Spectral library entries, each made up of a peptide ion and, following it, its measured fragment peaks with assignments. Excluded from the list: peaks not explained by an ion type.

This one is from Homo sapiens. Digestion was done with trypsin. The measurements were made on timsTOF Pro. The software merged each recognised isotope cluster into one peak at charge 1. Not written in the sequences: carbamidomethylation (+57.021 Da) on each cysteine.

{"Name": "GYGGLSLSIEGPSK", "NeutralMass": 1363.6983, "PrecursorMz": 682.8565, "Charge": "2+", "mz": [388.22, 517.26, 535.25, 630.34, 717.38, 830.47, 917.49, 1030.58, 1087.61, 1126.62, 1144.62], "intensity": [96, 179, 74, 304, 514, 475, 999, 152, 143, 211, 319], "assignment": ["y4+", "y5+", "b6+", "y6+", "y7+", "y8+", "y9+", "y10+", "y11+", "y12-H2O+", "y12+"]}
Estimated confidence: 0.99

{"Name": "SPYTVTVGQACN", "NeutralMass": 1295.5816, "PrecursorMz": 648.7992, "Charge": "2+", "mz": [275.08, 293.09, 362.17, 364.13, 431.19, 449.20, 530.26, 549.21, 631.31, 730.38, 748.39, 749.32, 805.41, 933.47, 1004.51], "intensity": [267, 548, 170, 190, 404, 534, 999, 487, 635, 774, 466, 202, 514, 479, 805], "assignment": ["y2-H2O+", "y2+", "internal PYT", "y3+", "b4-H2O+", "b4+", "b5-H2O+", "y5+", "b6-H2O+", "b7-H2O+", "b7+", "y7+", "b8+", "b9+", "b10+"]}
Estimated confidence: 0.99

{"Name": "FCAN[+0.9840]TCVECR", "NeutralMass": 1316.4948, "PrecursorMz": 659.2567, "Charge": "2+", "mz": [280.11, 308.10, 335.15, 347.10, 464.19, 494.17, 563.26, 723.29, 824.34, 921.36, 939.37, 992.40, 1010.41, 1153.42, 1170.44, 1317.51], "intensity": [115, 71, 51, 54, 150, 63, 99, 267, 362, 58, 571, 41, 999, 108, 201, 122], "assignment": ["a2+", "b2+", "y2+", "internal CAN[+0.9840]", "y3+", "b4+", "y4+", "y5+", "y6+", "y7-H2O+", "y7+", "y8-H2O+", "y8+", "y9-NH3+", "y9+", "p+"]}
Estimated confidence: 0.99

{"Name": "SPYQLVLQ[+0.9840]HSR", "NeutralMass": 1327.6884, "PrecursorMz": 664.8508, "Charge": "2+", "mz": [242.15, 348.15, 399.21, 476.21, 502.27, 528.25, 589.30, 601.33, 612.82, 641.34, 688.37, 740.41, 853.49, 963.53, 981.54, 1241.67, 1328.69], "intensity": [39, 85, 53, 121, 44, 90, 98, 62, 63, 317, 40, 283, 172, 49, 131, 148, 999], "assignment": ["internal QL", "b3+", "y3+", "b4+", "internal PYQL", "y4+", "b5+", "internal PYQLV", "y10-NH3++", "y5+", "b6+", "y6+", "y7+", "y8-H2O+", "y8+", "y10+", "p+"]}
Estimated confidence: 0.99